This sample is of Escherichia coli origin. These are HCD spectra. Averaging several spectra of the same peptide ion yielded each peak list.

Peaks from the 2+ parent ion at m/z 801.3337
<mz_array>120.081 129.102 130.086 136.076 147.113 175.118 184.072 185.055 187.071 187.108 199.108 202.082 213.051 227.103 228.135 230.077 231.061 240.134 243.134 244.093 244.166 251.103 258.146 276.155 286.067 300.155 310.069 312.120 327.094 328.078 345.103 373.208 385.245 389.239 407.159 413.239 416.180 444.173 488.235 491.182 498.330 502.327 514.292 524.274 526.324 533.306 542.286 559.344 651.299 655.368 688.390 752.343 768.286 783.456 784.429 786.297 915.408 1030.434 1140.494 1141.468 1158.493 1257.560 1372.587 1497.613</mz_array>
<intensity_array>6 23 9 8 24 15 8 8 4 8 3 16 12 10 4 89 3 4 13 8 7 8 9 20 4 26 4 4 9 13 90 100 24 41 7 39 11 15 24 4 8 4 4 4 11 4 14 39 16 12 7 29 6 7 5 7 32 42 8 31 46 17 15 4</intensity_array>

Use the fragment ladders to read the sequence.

For the precursor at m/z 801.3337 in charge state 2+, the neutral mass is 1600.653 Da.

The y ladder begins at 19.018 (water plus a proton) and is read from the C-terminus:
y1 147.113: +128.095 = K
y2 276.155: +129.042 = E
y3 373.208: +97.053 = P
y4 488.235: +115.027 = D
y5 651.299: +163.064 = Y
y6 752.343: +101.044 = T
y7 915.408: +163.065 = Y
y8 1030.434: +115.026 = D
y9 1158.493: +128.059 = Q
y10 1257.560: +99.067 = V
y11 1372.587: +115.027 = D
MH+ minus the last y ion: 229.07 = maybe D + N; order not shown

The b ladder begins at 1.007 (a proton) and is read from the N-terminus:
b2 230.077: +229.070 = maybe D + N; order not shown
b3 345.103: +115.026 = D
b4 444.173: +99.070 = V

That gives <229.070>DVQDYTYDPEK; these steps do not settle the rest.

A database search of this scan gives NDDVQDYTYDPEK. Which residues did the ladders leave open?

Gap 229.070 -> ND (229.070)
Calculated mass 1600.653 Da; observed 1600.653 Da.

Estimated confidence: 99%
Fragment assignments: 147.11 y1, 276.16 y2, 373.21 y3, 488.24 y4, 651.30 y5, 752.34 y6, 915.41 y7, 1030.43 y8, 1158.49 y9, 1257.56 y10, 1372.59 y11, 230.08 b2, 345.10 b3, 444.17 b4, 129.10 y1-18, 130.09 y1-17, 258.15 y2-18, 1141.47 y9-17, 213.05 b2-17, 327.09 b3-18, 328.08 b3-17, 202.08 a2, 416.18 a4, 199.11 int PE-28, 227.10 int PE, 228.14 int VQ, 231.06 int DD, 244.09 int QD, 407.16 int QDY, 136.08 imm Y